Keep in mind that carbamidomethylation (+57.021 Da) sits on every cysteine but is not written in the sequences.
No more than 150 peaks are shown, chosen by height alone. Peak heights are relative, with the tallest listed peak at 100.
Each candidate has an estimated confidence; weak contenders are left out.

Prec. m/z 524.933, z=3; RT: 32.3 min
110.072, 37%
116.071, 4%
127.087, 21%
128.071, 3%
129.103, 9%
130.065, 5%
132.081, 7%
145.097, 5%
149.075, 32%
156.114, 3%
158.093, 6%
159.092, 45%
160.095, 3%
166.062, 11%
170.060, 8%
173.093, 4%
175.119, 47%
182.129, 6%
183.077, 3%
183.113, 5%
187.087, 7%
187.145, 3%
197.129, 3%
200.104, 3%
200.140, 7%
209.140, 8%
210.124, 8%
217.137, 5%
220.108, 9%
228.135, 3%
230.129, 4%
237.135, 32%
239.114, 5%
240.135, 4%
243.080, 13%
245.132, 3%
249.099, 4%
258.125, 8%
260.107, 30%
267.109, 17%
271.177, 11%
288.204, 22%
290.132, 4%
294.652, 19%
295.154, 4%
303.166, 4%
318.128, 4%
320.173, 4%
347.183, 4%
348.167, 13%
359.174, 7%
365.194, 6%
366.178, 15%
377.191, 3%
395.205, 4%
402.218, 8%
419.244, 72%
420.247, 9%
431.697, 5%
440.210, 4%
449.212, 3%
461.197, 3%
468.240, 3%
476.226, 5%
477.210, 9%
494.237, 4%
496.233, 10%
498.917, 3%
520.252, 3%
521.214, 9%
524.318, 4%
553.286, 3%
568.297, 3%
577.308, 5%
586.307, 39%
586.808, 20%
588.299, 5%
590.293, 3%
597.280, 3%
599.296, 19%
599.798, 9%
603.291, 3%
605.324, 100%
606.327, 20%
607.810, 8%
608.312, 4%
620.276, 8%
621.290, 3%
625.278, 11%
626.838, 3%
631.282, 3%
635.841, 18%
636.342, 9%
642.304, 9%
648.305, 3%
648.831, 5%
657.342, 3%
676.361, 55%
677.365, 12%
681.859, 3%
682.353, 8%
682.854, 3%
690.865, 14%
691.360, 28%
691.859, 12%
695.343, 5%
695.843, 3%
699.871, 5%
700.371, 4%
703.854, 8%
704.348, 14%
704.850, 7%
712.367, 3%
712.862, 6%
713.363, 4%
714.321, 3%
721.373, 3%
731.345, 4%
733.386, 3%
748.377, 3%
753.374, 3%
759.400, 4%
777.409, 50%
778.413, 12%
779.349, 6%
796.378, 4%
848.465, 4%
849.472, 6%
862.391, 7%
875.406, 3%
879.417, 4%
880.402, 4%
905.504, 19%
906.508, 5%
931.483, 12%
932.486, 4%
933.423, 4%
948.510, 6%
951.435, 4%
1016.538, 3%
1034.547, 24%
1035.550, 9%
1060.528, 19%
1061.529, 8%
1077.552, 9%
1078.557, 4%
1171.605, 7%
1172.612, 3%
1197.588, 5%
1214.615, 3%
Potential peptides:
  MQVHEK(+43.01)TAWMLR (0.90)
Formula: C68H109N21O18S2
Bonds covered: 11 of 11
Protein: Ferritin/DPS domain-containing protein (NITINOP_1435, A0A0S4KTB6)
Measured neutral mass: 1571.777 Da
Identified fragments:
175.119 → y1
288.204 → y2
419.244 → y3
210.124 → y3++
605.324 → y4
303.166 → y4++
676.361 → y5
777.409 → y6
948.510 → y7
1077.552 → y8
1214.615 → y9
607.810 → y9++
657.342 → y10++
721.373 → y11++
260.107 → b2
359.174 → b3
496.233 → b4
625.278 → b5
796.378 → b6
449.212 → b7++
158.093 → y1-NH3
271.177 → y2-NH3
402.218 → y3-NH3
588.299 → y4-NH3
294.652 → y4-NH3++
759.400 → y6-H2O
931.483 → y7-NH3
1060.528 → y8-NH3
1197.588 → y9-NH3
599.296 → y9-NH3++
648.831 → y10-NH3++
712.367 → y11-H2O++
712.862 → y11-NH3++
243.080 → b2-NH3
779.349 → b6-NH3
879.417 → b7-H2O
880.402 → b7-NH3
440.210 → b7-H2O++
951.435 → b8-NH3
476.226 → b8-NH3++
468.240 → a4
597.280 → a5
145.097 → internal TA-CO
173.093 → internal TA
200.140 → internal QV-CO
209.140 → internal VH-CO
217.137 → internal ML-CO
228.135 → internal QV
230.129 → internal AW-CO
237.135 → internal VH
239.114 → internal HE-CO
245.132 → internal ML
249.099 → internal HE-H2O
258.125 → internal AW
267.109 → internal HE
290.132 → internal WM-CO
318.128 → internal WM
348.167 → internal VHE-H2O
365.194 → internal QVH
366.178 → internal VHE
494.237 → internal QVHE
110.072 → Imm-H
159.092 → Imm-W
160.095 → Imm-W iso1
295.154 → y4-NH3++ iso1
420.247 → y3 iso1
599.798 → y9-NH3++ iso1
606.327 → y4 iso1
608.312 → y9++ iso1
677.365 → y5 iso1
713.363 → y11-NH3++ iso1
778.413 → y6 iso1
932.486 → y7-NH3 iso1
1061.529 → y8-NH3 iso1
1078.557 → y8 iso1

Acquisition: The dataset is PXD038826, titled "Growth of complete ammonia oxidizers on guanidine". Species of origin: Candidatus Nitrospira inopinata. The protease here was trypsin. Spectra were recorded on Q Exactive HF using HCD fragmentation.